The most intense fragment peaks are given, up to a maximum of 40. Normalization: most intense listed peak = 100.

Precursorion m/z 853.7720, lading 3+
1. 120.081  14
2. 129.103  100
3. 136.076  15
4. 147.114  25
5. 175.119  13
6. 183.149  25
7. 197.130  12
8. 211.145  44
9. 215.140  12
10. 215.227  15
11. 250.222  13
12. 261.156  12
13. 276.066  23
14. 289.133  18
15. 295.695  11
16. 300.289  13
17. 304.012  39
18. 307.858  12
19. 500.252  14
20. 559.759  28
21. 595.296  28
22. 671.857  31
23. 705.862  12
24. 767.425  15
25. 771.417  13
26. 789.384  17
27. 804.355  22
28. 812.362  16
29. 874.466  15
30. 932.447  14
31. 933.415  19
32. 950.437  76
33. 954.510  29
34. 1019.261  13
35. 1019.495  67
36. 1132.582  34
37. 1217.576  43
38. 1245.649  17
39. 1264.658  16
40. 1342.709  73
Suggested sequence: KC[Carbamidomethyl]GIETDEKGVPLISQDLESNVK [probable]
Modified residues: carbamidomethylation on C2; Formula: C108H183N29O40S; Explained intensity: 47%; Cleavages seen: 9 of 22; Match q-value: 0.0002; From protein: Pyridine nucleotide-disulfide oxidoreductase (trxB_2, A0AAI8ML46); Location: 265-287; Observed mass: 2558.294 Da; Stretches of unproven order: K1-C2, G3-D7, K9-G10, S15-V22
Fragment assignments:
  129.103 y1-H2O+
  147.114 y1+
  289.133 b2+
  559.759 b10++
  671.857 y12++
  705.862 b13-NH3++
  804.355 b7+
  933.415 b8+
  1019.495 y9+
  1132.582 y10+
  1217.576 b11+
  1245.649 y11+
  1342.709 y12+

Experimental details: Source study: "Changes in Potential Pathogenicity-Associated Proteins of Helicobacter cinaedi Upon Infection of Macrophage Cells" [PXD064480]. Sample: Helicobacter cinaedi CCUG 18818 = ATCC BAA-847. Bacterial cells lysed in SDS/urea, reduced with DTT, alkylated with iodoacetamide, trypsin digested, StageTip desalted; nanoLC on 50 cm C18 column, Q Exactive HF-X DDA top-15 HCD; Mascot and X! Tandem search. Digestion protease: trypsin.